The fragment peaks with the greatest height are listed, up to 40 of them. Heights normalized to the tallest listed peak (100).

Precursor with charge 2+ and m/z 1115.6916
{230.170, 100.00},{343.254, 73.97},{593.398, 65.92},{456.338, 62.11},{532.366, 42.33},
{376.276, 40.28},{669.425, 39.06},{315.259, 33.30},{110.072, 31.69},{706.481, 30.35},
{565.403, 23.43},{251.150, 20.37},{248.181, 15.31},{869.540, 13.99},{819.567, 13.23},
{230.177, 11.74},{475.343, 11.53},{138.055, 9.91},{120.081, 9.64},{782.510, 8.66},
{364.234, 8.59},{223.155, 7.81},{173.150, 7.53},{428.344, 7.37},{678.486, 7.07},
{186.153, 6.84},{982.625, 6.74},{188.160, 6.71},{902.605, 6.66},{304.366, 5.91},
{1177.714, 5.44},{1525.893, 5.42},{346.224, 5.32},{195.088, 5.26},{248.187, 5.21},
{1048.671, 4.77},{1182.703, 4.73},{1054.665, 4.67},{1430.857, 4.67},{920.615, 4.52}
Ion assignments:
376.276,y1
475.343,y2
532.366,y3
669.425,y4
782.510,y5
869.540,y6
982.625,y7
1182.703,y9
343.254,b1
456.338,b2
593.398,b3
706.481,b4
819.567,b5
920.615,b6
1048.671,b7
1177.714,b8
902.605,b6-18
1430.857,b11-18
315.259,a1
428.344,a2
565.403,a3
678.486,a4
195.088,internal HG
223.155,internal LH-28
251.150,internal LH
364.234,internal LHL
110.072,immonium H
230.170,whole tag
Peptide: (+229.16)-ILHLLTQEALSIHGVK(+229.16)
Reliability: confident
Chemical formula: C97[13C]8H178N24[15N]2O26
Monoisotopic mass: 2229.3615 Da
Precursor error: +3.2 ppm
Matched intensity: 88%
Backbone bonds with an ion: 15 of 15
From protein: Delta-1-pyrroline-5-carboxylate synthase (ALDH18A1, P54886)
Location: 515-530
Taxon: Homo sapiens

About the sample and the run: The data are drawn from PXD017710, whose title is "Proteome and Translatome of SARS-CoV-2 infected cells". Organism of origin: Homo sapiens. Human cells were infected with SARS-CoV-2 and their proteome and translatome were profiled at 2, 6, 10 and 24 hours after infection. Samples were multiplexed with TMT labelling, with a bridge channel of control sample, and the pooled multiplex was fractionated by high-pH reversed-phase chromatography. Sample conditions: run type: fraction series; material: cells; fraction: 8. Peptides were generated by digestion with trypsin. MS2 spectra: HCD, acquired on Q Exactive HF.